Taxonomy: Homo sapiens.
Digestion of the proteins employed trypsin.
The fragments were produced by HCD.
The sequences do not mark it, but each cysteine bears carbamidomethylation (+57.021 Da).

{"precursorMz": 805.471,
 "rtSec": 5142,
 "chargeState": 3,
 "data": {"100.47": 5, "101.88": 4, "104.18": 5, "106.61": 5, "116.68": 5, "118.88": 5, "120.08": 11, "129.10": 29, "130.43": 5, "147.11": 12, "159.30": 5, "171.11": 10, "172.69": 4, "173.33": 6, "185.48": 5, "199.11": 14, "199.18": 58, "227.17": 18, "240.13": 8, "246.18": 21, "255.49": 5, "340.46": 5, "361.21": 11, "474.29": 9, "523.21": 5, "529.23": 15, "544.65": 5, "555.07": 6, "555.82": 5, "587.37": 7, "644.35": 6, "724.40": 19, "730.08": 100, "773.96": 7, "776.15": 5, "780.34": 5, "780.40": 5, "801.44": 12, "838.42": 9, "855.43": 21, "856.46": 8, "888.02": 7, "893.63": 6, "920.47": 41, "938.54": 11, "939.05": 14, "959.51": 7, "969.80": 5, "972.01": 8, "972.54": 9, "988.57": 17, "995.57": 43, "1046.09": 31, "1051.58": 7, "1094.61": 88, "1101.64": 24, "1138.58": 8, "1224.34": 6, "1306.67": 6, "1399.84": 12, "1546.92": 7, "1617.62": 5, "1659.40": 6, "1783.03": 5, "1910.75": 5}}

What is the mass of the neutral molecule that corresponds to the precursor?
Result 2413.391 Da; calc: (m/z − 1.00728) × 3.

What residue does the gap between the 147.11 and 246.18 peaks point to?
The separation is 99.07, consistent with valine (V) at residue mass 99.07.

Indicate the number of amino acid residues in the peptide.
22 residues long.

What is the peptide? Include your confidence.
LLPTNTDIFGLKISNSLILDVK [high]

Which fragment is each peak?
120.08: imm. F, 129.10: y1-H2O, 147.11: y1, 171.11: internal-GL, 199.11: internal-PT, 199.18: a2, 227.17: b2, 246.18: y2, 361.21: y3, 474.29: y4, 587.37: y5, 730.08: y20 3+, 773.96: y14 2+, 888.02: y16 2+, 938.54: y17 2+, 939.05: y17 2+ isotope, 988.57: y9, 995.57: y18 2+, 1046.09: y19 2+, 1094.61: y20 2+, 1101.64: y10, 1399.84: y13, 1546.92: y14